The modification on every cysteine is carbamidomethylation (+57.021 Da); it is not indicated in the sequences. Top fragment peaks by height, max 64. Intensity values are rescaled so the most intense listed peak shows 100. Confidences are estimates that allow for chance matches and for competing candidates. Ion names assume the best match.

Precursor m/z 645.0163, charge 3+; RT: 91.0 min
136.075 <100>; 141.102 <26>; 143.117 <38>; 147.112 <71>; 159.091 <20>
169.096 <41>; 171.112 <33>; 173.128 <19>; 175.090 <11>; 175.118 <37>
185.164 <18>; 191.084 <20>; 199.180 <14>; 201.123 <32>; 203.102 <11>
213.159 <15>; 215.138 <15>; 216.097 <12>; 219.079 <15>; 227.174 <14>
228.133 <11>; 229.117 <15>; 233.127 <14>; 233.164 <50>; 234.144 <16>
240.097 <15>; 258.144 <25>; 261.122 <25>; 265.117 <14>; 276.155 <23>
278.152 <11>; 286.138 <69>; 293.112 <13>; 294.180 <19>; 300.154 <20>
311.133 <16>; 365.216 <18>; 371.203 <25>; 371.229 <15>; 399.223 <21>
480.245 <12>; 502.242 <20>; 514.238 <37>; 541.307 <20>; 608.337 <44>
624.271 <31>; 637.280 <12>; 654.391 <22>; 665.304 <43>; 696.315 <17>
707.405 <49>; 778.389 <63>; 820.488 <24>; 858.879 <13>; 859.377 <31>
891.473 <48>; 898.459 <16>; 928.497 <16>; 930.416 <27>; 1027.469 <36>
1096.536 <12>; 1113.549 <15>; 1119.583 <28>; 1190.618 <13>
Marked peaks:
y1 147.112
y2 294.180
y3 365.216
b6 541.307
y6 608.337
b7 654.391
y7 707.405
y8 820.488
b9 898.459
b11 1113.549
First choice: KVQGGALEDSQLVSGVAFK 99%
Modifications: none
Formula: C85H141N23O28
Calculated monoisotopic mass: 1932.0316 Da
Explained intensity: 18%
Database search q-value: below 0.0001
Protein match: T-complex protein 1 subunit eta (CCT7, A0A671TU70)
Location: 219-237
Taxon: Sparus aurata
Precursor neutral mass: 1932.027 Da

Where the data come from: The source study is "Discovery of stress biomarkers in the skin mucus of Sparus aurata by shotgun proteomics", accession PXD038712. Species of origin: Sparus aurata. Experimental condition: material: skin mucus; treatment: hypoxia. Digestion: trypsin. Data acquired on Q Exactive.